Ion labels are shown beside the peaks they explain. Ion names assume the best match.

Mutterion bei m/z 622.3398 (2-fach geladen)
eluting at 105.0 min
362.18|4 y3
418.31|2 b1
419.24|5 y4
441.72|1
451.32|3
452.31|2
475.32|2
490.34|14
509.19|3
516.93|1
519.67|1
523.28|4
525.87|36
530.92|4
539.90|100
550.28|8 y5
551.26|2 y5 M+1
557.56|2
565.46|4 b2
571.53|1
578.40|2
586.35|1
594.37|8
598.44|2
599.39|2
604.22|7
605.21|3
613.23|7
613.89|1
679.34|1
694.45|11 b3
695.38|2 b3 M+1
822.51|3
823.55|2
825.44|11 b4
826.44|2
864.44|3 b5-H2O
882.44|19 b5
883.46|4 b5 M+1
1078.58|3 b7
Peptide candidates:
  [TMTpro]-IFEMGPVF (confident)
Mods: a TMTpro tag on the N-terminus | Formula: C54[13C]7H91N9[15N]2O14S | Precursor error: +0.6 ppm | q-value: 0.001 | Neutral mass: 1242.665 Da | Stretches of unproven order: P6-V7

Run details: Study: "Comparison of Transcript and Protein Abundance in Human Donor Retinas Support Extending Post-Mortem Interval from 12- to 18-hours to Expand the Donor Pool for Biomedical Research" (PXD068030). In terms of species, the sample is from Homo sapiens. Experimental condition: material: retina (macular punch inferior to fovea); mixed in multiplex: post-mortem interval 12 h and 18 h, 7 donors; fraction: high pH fraction 30% acetonitrile. Peptides were produced with trypsin as the protease. Recorded with CID fragmentation (instrument: Orbitrap Eclipse). Low-resolution MS/MS; allow 0.5 m/z on fragment masses.